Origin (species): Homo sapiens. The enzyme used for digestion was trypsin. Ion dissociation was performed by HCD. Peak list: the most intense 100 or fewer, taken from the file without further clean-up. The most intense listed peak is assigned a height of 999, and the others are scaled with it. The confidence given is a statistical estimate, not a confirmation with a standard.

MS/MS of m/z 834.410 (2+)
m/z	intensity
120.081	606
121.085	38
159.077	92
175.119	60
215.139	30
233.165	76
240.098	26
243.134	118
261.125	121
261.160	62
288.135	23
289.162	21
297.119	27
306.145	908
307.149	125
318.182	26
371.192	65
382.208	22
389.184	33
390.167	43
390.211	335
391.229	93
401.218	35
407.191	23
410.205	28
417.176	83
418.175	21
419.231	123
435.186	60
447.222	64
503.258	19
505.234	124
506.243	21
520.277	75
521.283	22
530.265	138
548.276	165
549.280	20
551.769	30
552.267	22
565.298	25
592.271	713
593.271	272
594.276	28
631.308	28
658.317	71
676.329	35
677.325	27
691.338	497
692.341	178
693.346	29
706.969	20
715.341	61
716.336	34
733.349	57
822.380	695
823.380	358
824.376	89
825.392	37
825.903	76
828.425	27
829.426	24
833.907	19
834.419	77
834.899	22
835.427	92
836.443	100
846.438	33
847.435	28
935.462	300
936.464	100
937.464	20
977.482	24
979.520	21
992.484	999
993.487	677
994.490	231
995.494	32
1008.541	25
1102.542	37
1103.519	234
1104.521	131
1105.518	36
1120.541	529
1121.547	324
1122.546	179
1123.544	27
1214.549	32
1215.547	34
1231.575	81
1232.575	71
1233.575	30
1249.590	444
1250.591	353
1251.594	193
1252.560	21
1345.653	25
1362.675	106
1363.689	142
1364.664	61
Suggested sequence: TGFLEQGLMVSDTNR, probability 99%
Modified residues: none
Calculated monoisotopic mass: 1666.7985 Da
Matched intensity: 90%
Cleavages seen: 13 of 14
Source protein: Cyclic nucleotide-gated channel alpha-3 (CNGA3, Q16281)
Position in protein: 224-238
Taxon: Homo sapiens
Neutral mass: 1666.805 Da
Order not shown by the fragments: T1-G2
Peak annotations: y1 (175.119); y2 (289.162); y3 (390.211); y4 (505.234); y5 (592.271); y6 (691.338); y7 (822.380); y8 (935.462); y9 (992.484); y10 (1120.541); y11 (1249.590); y12 (1362.675); b2 (159.077); b3 (306.145); b4 (419.231); b5 (548.276); b6 (676.329); b7 (733.349); b8 (846.438); b9 (977.482); y10-H2O (1102.542); y10-NH3 (1103.519); y10-H2O++ (551.769); y11-H2O (1231.575); y12-NH3 (1345.653); b3-H2O (288.135); b4-H2O (401.218); b5-H2O (530.265); b6-H2O (658.317); b7-H2O (715.341); b8-H2O (828.425); a5 (520.277); prec-NH3++ (825.903); int. LE-CO (215.139); int. FL-CO (233.165); int. LE (243.134); int. FL (261.160); int. GFL (318.182); int. LEQ (371.192); int. GFLE (447.222); imm. F (120.081); imm. F isotope (121.085); b3 isotope (307.149); a5 isotope (521.283); b5 isotope (549.280); y10-H2O++ isotope (552.267); y5 isotope (593.271); y5 2nd isotope (594.276); y6 isotope (692.341); y6 2nd isotope (693.346); y7 isotope (823.380); y7 2nd isotope (824.376); b8-H2O isotope (829.426); b8 isotope (847.435); y8 isotope (936.464); y8 2nd isotope (937.464); y9 isotope (993.487); y9 2nd isotope (994.490); y9 3rd isotope (995.494); y10-NH3 isotope (1104.521); y10-NH3 2nd isotope (1105.518); y10 isotope (1121.547); y10 2nd isotope (1122.546); y10 3rd isotope (1123.544); y11-H2O isotope (1232.575); y11-H2O 2nd isotope (1233.575); y11 isotope (1250.591); y11 2nd isotope (1251.594); y12 isotope (1363.689)